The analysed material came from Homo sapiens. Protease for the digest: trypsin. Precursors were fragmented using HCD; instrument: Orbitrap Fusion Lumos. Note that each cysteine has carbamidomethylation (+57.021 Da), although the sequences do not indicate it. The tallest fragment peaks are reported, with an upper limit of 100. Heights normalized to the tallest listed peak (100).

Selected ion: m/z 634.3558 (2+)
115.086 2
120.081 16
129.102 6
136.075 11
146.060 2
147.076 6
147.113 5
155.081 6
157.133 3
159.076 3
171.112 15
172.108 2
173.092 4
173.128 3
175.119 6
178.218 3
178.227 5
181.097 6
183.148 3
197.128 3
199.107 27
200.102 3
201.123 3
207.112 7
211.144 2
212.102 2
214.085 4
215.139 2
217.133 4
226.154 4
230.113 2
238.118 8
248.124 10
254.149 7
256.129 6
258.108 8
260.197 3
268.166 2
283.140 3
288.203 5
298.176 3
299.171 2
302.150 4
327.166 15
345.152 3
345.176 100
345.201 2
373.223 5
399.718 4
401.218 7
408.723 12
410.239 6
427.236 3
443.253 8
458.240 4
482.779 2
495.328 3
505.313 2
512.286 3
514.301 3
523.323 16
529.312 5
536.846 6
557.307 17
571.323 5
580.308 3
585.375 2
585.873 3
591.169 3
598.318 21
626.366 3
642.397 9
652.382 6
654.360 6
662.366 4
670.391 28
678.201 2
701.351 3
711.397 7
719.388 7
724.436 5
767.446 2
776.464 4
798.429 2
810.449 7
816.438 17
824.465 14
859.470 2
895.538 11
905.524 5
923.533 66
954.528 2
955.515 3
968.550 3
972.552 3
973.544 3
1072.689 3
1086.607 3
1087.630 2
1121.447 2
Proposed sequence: FPGVGVLPGVPTGA - very high, 99%
Modifications: none; Chemical formula: C60H94N14O16; Monoisotopic mass: 1266.6972 Da; Precursor mass error: -0.1 ppm; Matched intensity: 66%; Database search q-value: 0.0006; Precursor neutral mass: 1266.697 Da; Specificity: one end was not made by the enzyme
Ions assigned: y2 +GA 147.08 | y3 +T 248.12 | y4 +P 345.18 | y7 +PGV 598.32 | y8 +L 711.40 | b3 +FPG 302.15 | b4 +V 401.22 | b5 +G 458.24 | b6 +V 557.31 | b7 +L 670.39 | b8 +P 767.45 | b9 +G 824.47 | b10 +V 923.53 | y3-H2O 230.11 | y4-H2O 327.17 | y7-H2O 580.31 | b7-H2O 652.38 | b10-H2O 905.52 | a2 217.13 | a4 373.22 | a6 529.31 | a7 642.40 | a10 895.54 | int. PG 155.08 | int. TG 159.08 | int. PT-CO 171.11 | int. PT-H2O 181.10 | int. LP-CO 183.15 | int. VP 197.13 | int. PT 199.11 | int. LP 211.14 | int. PTG-H2O 238.12 | int. PGV 254.15 | int. PTG 256.13 | int. LPG 268.17 | int. VPT 298.18 | int. PGVGV 410.24 | int. PGVGVL 523.32 | F immonium 120.08